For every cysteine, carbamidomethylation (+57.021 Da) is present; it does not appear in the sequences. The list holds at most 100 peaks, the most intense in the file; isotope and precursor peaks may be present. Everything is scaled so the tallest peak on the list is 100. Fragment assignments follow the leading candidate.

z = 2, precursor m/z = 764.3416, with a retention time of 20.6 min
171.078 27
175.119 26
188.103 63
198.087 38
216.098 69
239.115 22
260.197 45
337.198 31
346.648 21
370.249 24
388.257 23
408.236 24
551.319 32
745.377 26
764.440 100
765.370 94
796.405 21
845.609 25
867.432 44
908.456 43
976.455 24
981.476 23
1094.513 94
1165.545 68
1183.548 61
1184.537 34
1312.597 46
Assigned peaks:
260.197  y2+ +IK
388.257  y3+ +Q
551.319  y4+ +Y
796.405  y6+ +NM
867.432  y7+ +A
981.476  y8+ +N
1183.548  y10+ +DS
1312.597  y11+ +E
216.098  b2+ +NT
1165.545  y10-H2O+
198.087  b2-H2O+
188.103  a2+
Leading candidate: NTEDSNANMYQIK
Match confidence: high, 99%
Modified residues: none | Formula: C62H98N18O25S | Precursor neutral mass: 1526.669 Da | Residues the ladder does not order: N1-T2, D4-S5, N8-M9, I12-K13

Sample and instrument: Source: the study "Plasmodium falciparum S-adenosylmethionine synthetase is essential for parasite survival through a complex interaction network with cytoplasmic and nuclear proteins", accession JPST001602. Sample conditions: organism: Plasmodium falciparum; strain: NF54; extract: streptavidin pull-down of biotinylated proteins; method: nanoLC-MS/MS Orbitrap Exploris 480 DDA positive mode. Protease for the digest: trypsin. Ion dissociation was performed by HCD.